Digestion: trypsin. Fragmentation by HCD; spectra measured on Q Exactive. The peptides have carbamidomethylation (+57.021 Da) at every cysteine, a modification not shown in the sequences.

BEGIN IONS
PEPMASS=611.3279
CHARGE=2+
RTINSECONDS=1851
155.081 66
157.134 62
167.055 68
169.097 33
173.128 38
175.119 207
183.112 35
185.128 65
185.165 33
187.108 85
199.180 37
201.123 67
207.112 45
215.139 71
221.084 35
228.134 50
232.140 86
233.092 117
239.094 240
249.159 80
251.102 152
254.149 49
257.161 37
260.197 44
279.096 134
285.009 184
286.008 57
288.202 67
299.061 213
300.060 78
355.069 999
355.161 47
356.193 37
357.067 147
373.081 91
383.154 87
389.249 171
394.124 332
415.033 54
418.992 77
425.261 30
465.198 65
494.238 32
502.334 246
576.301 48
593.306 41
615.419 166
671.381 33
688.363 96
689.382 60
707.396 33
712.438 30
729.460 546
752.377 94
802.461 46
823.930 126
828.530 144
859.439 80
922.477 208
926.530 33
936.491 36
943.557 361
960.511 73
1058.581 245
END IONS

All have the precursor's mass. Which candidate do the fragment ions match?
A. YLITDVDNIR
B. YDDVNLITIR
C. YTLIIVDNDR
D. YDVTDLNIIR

B.

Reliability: 0.99
Interpreted peaks:
  175.12 y1
  288.20 y2
  389.25 y3
  502.33 y4
  615.42 y5
  729.46 y6
  828.53 y7
  943.56 y8
  1058.58 y9
  279.10 b2
  394.12 b3
  712.44 y6-NH3
  926.53 y8-NH3
  251.10 a2